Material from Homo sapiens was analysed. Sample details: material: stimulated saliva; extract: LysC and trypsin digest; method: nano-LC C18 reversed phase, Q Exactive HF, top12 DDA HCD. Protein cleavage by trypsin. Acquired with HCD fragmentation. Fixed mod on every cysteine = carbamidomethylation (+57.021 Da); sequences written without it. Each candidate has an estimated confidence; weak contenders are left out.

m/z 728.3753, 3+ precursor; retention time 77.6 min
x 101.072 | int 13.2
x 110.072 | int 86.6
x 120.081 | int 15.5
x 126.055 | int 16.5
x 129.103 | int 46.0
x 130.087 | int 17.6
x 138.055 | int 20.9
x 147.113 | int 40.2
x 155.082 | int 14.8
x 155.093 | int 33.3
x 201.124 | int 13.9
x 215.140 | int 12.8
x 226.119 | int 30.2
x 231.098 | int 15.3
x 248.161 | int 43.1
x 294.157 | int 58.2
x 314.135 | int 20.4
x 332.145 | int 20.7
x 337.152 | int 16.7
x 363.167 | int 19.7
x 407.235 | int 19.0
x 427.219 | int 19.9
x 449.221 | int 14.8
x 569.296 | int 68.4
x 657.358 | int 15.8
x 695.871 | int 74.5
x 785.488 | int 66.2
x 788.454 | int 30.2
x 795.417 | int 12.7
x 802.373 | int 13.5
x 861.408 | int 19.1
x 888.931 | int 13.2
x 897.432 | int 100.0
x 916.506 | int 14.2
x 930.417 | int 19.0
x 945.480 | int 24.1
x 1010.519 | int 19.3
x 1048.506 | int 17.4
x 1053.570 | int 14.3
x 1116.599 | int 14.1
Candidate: (+42.01)-HKVYACEVTHQGLSSPVTK, probability 90%
Modified residues: acetylation on the N-terminus; Chemical formula: C95H151N27O30S; Mass error: +9.1 ppm; Share of listed intensity explained: 39%; Bonds covered: 7 of 18; Observed mass: 2182.104 Da; Residues the ladder does not order: H1-V3, Y4-E7, V8-T9, G12-V17
Peak labels:
x 101.072 | int 13.2 | ion immonium Q
x 110.072 | int 86.6 | ion immonium H
x 120.081 | int 15.5 | ion unassigned
x 126.055 | int 16.5 | ion unassigned
x 129.103 | int 46.0 | ion y1-H2O
x 130.087 | int 17.6 | ion y1-NH3
x 138.055 | int 20.9 | ion unassigned
x 147.113 | int 40.2 | ion y1
x 155.082 | int 14.8 | ion unassigned
x 155.093 | int 33.3 | ion unassigned
x 201.124 | int 13.9 | ion unassigned
x 215.140 | int 12.8 | ion unassigned
x 226.119 | int 30.2 | ion unassigned
x 231.098 | int 15.3 | ion unassigned
x 248.161 | int 43.1 | ion y2
x 294.157 | int 58.2 | ion unassigned
x 314.135 | int 20.4 | ion unassigned
x 332.145 | int 20.7 | ion unassigned
x 337.152 | int 16.7 | ion unassigned
x 363.167 | int 19.7 | ion unassigned
x 407.235 | int 19.0 | ion b3
x 427.219 | int 19.9 | ion unassigned
x 449.221 | int 14.8 | ion unassigned
x 569.296 | int 68.4 | ion y11-NH3^2
x 657.358 | int 15.8 | ion unassigned
x 695.871 | int 74.5 | ion unassigned
x 785.488 | int 66.2 | ion unassigned
x 788.454 | int 30.2 | ion y8
x 795.417 | int 12.7 | ion unassigned
x 802.373 | int 13.5 | ion unassigned
x 861.408 | int 19.1 | ion b15-H2O^2
x 888.931 | int 13.2 | ion y16^2
x 897.432 | int 100.0 | ion unassigned
x 916.506 | int 14.2 | ion y9
x 930.417 | int 19.0 | ion b7
x 945.480 | int 24.1 | ion unassigned
x 1010.519 | int 19.3 | ion unassigned
x 1048.506 | int 17.4 | ion unassigned
x 1053.570 | int 14.3 | ion y10
x 1116.599 | int 14.1 | ion unassigned